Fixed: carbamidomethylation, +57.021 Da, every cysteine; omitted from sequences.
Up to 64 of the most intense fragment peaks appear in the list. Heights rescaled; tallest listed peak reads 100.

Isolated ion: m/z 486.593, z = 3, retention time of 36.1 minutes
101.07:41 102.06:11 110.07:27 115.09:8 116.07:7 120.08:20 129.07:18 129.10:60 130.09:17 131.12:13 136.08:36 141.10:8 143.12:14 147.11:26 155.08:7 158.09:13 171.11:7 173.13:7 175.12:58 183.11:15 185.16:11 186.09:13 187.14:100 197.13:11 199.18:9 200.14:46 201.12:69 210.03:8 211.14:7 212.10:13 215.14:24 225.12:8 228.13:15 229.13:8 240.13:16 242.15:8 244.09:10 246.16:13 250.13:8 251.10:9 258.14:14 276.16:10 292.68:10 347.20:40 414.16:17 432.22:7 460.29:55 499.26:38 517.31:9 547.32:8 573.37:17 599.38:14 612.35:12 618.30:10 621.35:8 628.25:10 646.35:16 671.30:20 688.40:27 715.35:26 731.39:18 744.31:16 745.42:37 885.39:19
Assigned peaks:
102.06 immonium E
158.09 y1-NH3
175.12 y1
229.13 y2-NH3
240.13 b2-H2O
246.16 y2
258.14 b2
347.20 y3
414.16 internal PNSD
460.29 y4
573.37 y5
671.30 b6
688.40 y6
885.39 b8
Putative IDs:
  KEPNSDVDIITAR (99%)
Modified residues: none | Chemical formula: C61H104N18O23 | Calculated monoisotopic mass: 1456.7522 Da | Bonds covered: 8 of 12 | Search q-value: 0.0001 | Neutral mass: 1456.757 Da

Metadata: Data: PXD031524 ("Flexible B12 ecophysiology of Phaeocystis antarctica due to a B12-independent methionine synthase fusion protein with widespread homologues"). Species of origin: Phaeocystis antarctica. The protein sample was treated with trypsin for digestion. Acquisition was done on Q Exactive.